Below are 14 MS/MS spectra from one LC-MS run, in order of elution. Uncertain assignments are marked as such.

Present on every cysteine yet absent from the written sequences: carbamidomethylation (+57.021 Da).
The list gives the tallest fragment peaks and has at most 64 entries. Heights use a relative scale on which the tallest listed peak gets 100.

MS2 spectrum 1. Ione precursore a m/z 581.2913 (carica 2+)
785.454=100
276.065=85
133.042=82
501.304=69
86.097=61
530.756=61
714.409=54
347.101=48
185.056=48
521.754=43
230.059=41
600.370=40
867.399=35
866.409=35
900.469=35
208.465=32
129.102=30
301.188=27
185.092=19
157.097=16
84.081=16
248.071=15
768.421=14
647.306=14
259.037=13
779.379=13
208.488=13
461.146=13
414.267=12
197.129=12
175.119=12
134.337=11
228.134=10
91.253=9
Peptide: no peptide assigned

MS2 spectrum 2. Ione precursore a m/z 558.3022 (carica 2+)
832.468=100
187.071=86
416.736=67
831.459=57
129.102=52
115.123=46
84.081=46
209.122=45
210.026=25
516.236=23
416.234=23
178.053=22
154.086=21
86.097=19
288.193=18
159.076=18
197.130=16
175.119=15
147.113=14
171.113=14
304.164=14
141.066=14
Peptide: unknown

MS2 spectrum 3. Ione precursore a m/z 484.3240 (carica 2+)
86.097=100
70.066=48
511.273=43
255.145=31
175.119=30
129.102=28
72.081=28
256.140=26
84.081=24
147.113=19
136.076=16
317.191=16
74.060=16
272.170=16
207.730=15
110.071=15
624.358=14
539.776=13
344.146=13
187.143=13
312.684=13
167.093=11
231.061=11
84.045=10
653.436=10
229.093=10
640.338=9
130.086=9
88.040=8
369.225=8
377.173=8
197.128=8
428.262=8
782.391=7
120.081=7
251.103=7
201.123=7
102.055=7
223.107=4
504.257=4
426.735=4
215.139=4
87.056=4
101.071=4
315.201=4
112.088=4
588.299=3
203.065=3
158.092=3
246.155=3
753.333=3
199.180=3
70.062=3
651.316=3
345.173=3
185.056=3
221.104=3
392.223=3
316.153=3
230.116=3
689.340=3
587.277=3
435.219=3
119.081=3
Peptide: unknown

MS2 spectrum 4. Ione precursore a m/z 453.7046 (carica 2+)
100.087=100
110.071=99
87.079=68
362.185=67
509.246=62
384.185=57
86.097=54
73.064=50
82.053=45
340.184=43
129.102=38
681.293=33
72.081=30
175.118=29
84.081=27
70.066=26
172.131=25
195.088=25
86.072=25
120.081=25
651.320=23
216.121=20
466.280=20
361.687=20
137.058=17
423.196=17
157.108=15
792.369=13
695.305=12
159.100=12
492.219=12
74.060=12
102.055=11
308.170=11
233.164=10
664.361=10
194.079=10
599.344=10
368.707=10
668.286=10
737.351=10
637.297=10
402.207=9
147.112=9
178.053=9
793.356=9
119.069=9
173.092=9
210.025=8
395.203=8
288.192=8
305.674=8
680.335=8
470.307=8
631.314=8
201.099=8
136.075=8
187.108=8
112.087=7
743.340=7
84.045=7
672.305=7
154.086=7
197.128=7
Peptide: none found

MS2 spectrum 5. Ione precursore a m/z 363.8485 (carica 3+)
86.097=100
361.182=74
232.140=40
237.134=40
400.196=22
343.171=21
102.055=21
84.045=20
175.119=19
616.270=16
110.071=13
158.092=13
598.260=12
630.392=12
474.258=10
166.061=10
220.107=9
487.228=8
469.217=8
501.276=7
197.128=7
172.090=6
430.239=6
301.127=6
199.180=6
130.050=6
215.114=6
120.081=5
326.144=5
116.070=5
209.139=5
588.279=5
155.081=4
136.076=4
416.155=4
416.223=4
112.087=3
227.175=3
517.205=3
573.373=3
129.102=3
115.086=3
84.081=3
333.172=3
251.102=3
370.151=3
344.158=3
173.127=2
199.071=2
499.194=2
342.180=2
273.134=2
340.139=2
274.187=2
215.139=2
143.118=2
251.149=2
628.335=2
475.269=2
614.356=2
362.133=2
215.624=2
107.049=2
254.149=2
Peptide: none found

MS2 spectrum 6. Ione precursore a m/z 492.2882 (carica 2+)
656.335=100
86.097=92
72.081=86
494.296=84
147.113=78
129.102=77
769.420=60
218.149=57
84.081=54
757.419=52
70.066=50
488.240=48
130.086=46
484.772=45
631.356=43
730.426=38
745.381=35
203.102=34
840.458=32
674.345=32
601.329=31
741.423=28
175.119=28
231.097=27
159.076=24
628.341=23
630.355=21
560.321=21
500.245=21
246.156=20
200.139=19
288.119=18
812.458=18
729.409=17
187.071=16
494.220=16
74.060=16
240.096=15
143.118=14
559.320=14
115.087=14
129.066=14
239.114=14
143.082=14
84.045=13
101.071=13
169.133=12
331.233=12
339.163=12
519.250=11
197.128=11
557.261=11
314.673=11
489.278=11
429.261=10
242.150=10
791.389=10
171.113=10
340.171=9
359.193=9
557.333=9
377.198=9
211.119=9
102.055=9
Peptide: no peptide assigned

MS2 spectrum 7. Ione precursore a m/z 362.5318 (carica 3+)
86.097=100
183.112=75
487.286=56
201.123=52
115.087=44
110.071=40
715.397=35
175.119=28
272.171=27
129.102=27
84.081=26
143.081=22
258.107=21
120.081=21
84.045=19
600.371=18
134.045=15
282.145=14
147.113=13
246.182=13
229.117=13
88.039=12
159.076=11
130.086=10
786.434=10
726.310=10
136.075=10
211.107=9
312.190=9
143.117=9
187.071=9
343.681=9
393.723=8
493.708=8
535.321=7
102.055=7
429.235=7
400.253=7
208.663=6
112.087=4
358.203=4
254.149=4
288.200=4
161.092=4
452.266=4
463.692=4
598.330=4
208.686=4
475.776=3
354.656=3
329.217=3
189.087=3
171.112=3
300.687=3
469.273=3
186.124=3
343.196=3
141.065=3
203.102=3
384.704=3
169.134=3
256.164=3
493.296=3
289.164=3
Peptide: unidentified

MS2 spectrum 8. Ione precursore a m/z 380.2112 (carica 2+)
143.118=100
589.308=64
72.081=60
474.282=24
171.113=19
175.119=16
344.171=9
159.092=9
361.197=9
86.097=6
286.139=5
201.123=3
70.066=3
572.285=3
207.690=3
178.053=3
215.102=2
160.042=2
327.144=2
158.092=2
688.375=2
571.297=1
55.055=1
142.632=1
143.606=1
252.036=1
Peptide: no confident match

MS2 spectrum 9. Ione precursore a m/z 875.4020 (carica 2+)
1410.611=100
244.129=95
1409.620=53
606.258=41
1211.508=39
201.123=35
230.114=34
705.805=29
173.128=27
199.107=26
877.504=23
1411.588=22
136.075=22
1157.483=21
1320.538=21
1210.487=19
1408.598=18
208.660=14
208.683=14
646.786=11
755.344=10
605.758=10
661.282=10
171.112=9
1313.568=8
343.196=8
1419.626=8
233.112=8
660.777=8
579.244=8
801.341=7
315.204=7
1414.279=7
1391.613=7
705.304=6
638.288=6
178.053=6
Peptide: unidentified

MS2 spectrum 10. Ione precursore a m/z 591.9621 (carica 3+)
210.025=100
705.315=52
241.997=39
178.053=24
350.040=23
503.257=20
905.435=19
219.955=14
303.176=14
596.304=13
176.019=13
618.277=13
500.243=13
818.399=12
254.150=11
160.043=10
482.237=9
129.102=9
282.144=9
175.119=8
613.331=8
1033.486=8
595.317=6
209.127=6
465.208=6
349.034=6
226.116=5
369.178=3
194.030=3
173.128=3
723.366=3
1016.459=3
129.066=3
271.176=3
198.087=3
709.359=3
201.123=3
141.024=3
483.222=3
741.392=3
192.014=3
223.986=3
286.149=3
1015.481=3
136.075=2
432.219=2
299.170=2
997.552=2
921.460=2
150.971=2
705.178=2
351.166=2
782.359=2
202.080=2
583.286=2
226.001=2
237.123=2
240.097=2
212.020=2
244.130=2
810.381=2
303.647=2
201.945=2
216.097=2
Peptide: unassigned

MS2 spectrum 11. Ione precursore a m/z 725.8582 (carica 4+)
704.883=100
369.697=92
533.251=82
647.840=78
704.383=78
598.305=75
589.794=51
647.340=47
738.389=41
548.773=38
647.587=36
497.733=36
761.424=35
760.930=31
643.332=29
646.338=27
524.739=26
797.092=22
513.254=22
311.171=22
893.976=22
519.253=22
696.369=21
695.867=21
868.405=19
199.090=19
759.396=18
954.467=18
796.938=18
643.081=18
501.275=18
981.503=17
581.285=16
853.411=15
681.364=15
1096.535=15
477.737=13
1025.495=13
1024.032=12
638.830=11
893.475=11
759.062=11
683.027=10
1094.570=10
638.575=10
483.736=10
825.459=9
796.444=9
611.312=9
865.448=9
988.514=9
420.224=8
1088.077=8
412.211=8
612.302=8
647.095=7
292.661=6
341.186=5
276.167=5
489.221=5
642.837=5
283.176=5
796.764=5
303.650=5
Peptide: not identified

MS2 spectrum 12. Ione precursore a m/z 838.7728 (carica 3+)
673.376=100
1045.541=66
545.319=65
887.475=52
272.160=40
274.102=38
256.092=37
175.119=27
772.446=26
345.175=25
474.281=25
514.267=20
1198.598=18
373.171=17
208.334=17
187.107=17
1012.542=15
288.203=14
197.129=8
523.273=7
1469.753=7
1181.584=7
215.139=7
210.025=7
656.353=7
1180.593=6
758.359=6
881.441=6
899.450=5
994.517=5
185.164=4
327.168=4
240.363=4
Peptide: none found

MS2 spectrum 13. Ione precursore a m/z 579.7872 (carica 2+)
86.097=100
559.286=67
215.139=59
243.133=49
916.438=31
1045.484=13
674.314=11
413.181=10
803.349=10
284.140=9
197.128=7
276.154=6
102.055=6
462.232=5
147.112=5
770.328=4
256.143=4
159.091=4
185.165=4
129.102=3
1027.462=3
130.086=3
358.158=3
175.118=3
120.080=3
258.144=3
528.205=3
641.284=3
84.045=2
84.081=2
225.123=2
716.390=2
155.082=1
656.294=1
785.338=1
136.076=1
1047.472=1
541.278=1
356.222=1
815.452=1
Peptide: none found

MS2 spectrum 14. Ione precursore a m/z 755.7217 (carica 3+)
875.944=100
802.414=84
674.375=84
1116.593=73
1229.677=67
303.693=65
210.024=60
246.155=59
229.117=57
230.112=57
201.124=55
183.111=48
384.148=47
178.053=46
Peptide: LDGGTAFSGTEISAHFDSLLVK
Chance of being right: 60%
What each peak is: 875.944 is y16++, 802.414 is y15++, 1116.593 is y10+, 1229.677 is y11+, 229.117 is b2+, 230.112 is int(GTA), 201.124 is a2+

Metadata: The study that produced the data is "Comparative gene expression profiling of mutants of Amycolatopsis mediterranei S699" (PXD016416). Organism(s): Amycolatopsis mediterranei S699. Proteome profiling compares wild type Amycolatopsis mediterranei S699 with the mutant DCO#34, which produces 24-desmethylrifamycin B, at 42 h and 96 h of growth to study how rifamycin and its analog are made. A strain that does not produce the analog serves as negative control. Digest: trypsin. Analysis was carried out on Q Exactive.